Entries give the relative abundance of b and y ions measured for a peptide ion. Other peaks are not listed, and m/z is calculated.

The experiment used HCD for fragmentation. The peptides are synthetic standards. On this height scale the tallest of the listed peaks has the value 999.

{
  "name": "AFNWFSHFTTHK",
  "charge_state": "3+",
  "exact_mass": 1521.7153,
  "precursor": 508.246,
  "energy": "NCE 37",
  "mzs": [147.1128, 219.1128, 284.1717, 333.1557, 385.2194, 385.7008, 429.2169, 486.2671, 502.7511, 519.2350, 595.7907, 620.2827, 633.3355, 652.8122, 726.3464, 770.3944, 857.4265, 890.3944, 1004.4948, 1190.5741],
  "intensities": [619, 869, 659, 180, 390, 430, 350, 709, 380, 160, 220, 110, 929, 170, 30, 500, 999, 40, 799, 50],
  "ann": ["y1", "b2", "y2", "b3", "y3", "y6(2+)", "y7(2+)", "y4", "y8(2+)", "b4", "y9(2+)", "b10(2+)", "y5", "y10(2+)", "y11(2+)", "y6", "y7", "b7", "y8", "y9"]
}

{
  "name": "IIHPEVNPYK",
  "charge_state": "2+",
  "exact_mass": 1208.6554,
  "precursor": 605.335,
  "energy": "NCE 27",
  "mzs": [147.1128, 227.1754, 310.1761, 364.2343, 402.2242, 407.2289, 423.7214, 450.7505, 492.2509, 521.2719, 548.7929, 590.3297, 620.3402, 689.3981, 749.3828, 803.4410, 846.4356, 983.4945, 1063.5571],
  "intensities": [44, 33, 11, 560, 44, 88, 99, 11, 999, 22, 55, 11, 44, 22, 22, 165, 955, 132, 44],
  "ann": ["y1", "b2", "y2", "b3", "b7(2+)", "y3", "y7(2+)", "b8(2+)", "y8(2+)", "y4", "y9(2+)", "b5", "y5", "b6", "y6", "b7", "y7", "y8", "b9"]
}

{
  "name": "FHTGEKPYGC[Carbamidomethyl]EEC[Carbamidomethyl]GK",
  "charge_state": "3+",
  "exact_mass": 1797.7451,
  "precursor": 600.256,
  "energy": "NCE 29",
  "mzs": [147.1128, 204.1343, 285.1346, 364.1649, 386.1823, 399.2007, 480.7323, 493.2075, 550.2128, 572.2463, 614.2603, 622.2501, 700.3413, 707.2923, 718.3010, 757.8162, 782.2808, 826.3456, 826.8270, 839.3022, 1002.3655, 1099.4183, 1227.5133],
  "intensities": [100, 90, 749, 100, 70, 20, 20, 40, 220, 40, 100, 40, 30, 230, 20, 999, 60, 50, 60, 190, 120, 340, 20],
  "ann": ["y1", "y2", "b2", "y3", "b3", "b7(2+)", "b8(2+)", "y4", "y9(2+)", "b5", "y10(2+)", "y5", "b6", "y12(2+)", "b12(2+)", "y13(2+)", "y6", "y14(2+)", "b14(2+)", "y7", "y8", "y9", "y10"]
}

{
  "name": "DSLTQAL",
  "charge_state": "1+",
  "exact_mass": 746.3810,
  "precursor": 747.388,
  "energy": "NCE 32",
  "mzs": [132.1019, 203.0663, 203.1390, 316.1503, 331.1976, 417.1980, 432.2453, 545.2566, 616.2937],
  "intensities": [537, 555, 92, 721, 351, 999, 204, 222, 518],
  "ann": ["y1", "b2", "y2", "b3", "y3", "b4", "y4", "b5", "b6"]
}

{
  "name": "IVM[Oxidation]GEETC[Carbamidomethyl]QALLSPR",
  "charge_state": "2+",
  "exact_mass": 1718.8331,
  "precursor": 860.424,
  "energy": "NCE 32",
  "mzs": [175.1190, 213.1598, 272.1717, 359.2037, 360.1952, 417.2166, 472.2878, 546.2592, 585.3719, 656.4090, 675.3018, 784.4676, 944.4982, 1045.5459, 1135.4758, 1174.5885, 1248.5599, 1303.6311, 1360.6526, 1361.6439, 1507.6880],
  "intensities": [140, 350, 549, 999, 340, 50, 410, 40, 320, 290, 20, 270, 430, 669, 30, 559, 40, 160, 879, 529, 140],
  "ann": ["y1", "b2", "y2", "y3", "b3", "b4", "y4", "b5", "y5", "y6", "b6", "y7", "y8", "y9", "b10", "y10", "b11", "y11", "y12", "b12", "y13"]
}

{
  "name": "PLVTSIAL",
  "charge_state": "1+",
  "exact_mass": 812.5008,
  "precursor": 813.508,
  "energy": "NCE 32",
  "mzs": [132.1019, 203.1390, 211.1441, 310.2125, 316.2231, 411.2602, 498.2922, 504.3028, 603.3712, 611.3763, 682.4134],
  "intensities": [10, 50, 999, 769, 20, 460, 480, 40, 10, 120, 110],
  "ann": ["y1", "y2", "b2", "b3", "y3", "b4", "b5", "y5", "y6", "b6", "b7"]
}

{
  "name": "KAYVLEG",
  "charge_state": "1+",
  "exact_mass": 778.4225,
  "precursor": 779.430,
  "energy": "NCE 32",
  "mzs": [200.1394, 205.0819, 318.1660, 363.2027, 462.2711, 575.3552, 704.3978],
  "intensities": [110, 70, 170, 380, 999, 639, 350],
  "ann": ["b2", "y2", "y3", "b3", "b4", "b5", "b6"]
}

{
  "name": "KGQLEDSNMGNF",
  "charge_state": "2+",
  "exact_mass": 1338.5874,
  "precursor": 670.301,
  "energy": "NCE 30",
  "mzs": [166.0863, 186.1237, 280.1292, 314.1823, 337.1506, 379.6876, 427.2664, 436.7090, 468.1911, 502.2293, 530.7401, 556.3090, 582.2341, 587.7615, 671.3359, 758.3679, 872.4108, 1003.4513, 1026.4197, 1060.4728, 1174.5157],
  "intensities": [519, 40, 340, 110, 110, 20, 220, 60, 60, 110, 80, 240, 10, 40, 230, 130, 999, 360, 20, 420, 200],
  "ann": ["y1", "b2", "y2", "b3", "y3", "b7(2+)", "b4", "b8(2+)", "y4", "b9(2+)", "b10(2+)", "b5", "y5", "b11(2+)", "b6", "b7", "b8", "b9", "y9", "b10", "b11"]
}

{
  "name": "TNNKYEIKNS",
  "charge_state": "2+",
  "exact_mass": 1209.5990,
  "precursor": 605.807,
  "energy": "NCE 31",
  "mzs": [216.0979, 220.0928, 348.1878, 458.2358, 461.2718, 553.2855, 555.2829, 590.3144, 621.2991, 750.3417, 753.3777, 863.4258, 881.4727, 995.5156],
  "intensities": [849, 979, 819, 300, 330, 959, 380, 200, 310, 629, 420, 999, 200, 250],
  "ann": ["b2", "y2", "y3", "b4", "y4", "b9(2+)", "y9(2+)", "y5", "b5", "b6", "y6", "b7", "y7", "y8"]
}

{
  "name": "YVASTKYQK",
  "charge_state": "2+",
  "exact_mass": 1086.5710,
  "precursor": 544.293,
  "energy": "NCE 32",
  "mzs": [147.1128, 263.1390, 275.1714, 334.1761, 377.7083, 413.2269, 421.2082, 438.2347, 462.7611, 566.3297, 650.3508, 667.3774, 754.4094, 813.4141, 825.4465, 924.5149],
  "intensities": [100, 370, 50, 40, 50, 120, 20, 180, 60, 50, 20, 100, 240, 20, 999, 100],
  "ann": ["y1", "b2", "y2", "b3", "y6(2+)", "y7(2+)", "b4", "y3", "y8(2+)", "y4", "b6", "y5", "y6", "b7", "y7", "y8"]
}

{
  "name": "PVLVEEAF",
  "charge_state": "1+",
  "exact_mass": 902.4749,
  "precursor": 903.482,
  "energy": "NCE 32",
  "mzs": [166.0863, 197.1284, 237.1234, 310.2125, 409.2809, 538.3235, 667.3661, 738.4033],
  "intensities": [60, 629, 40, 999, 240, 170, 170, 60],
  "ann": ["y1", "b2", "y2", "b3", "b4", "b5", "b6", "b7"]
}

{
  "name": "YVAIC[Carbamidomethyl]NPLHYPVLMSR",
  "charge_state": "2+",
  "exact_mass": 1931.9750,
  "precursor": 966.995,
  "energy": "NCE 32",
  "mzs": [175.1190, 263.1390, 334.1761, 393.1915, 501.7631, 506.2755, 606.8315, 702.3967, 743.8683, 800.4103, 835.9289, 836.4229, 865.4600, 1002.5189, 1068.5295, 1115.6030, 1212.6558, 1231.5929, 1326.6987, 1328.6456, 1486.7294, 1671.8386],
  "intensities": [160, 519, 769, 120, 70, 100, 100, 759, 110, 140, 190, 210, 839, 559, 110, 120, 999, 120, 310, 80, 470, 110],
  "ann": ["y1", "b2", "b3", "y3", "y8(2+)", "y4", "y10(2+)", "y6", "y12(2+)", "y13(2+)", "y14(2+)", "b14(2+)", "y7", "y8", "b9", "y9", "y10", "b10", "y11", "b11", "y12", "b14"]
}

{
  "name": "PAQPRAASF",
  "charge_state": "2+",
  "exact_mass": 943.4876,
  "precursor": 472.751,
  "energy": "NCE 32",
  "mzs": [166.0863, 169.0972, 253.1183, 297.1557, 311.1770, 551.2936, 621.3467, 648.3464, 692.3839, 776.4050, 779.4158],
  "intensities": [160, 80, 60, 20, 20, 10, 30, 999, 40, 310, 50],
  "ann": ["y1", "b2", "y2", "b3", "b6(2+)", "y5", "b6", "y6", "b7", "y7", "b8"]
}

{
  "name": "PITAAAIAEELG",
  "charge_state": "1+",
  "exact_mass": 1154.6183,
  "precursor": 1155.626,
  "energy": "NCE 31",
  "mzs": [211.1441, 312.1918, 383.2289, 454.2660, 525.3031, 638.3872, 709.4243, 838.4669, 967.5095, 1080.5935],
  "intensities": [100, 210, 320, 390, 999, 300, 120, 100, 120, 20],
  "ann": ["b2", "b3", "b4", "b5", "b6", "b7", "b8", "b9", "b10", "b11"]
}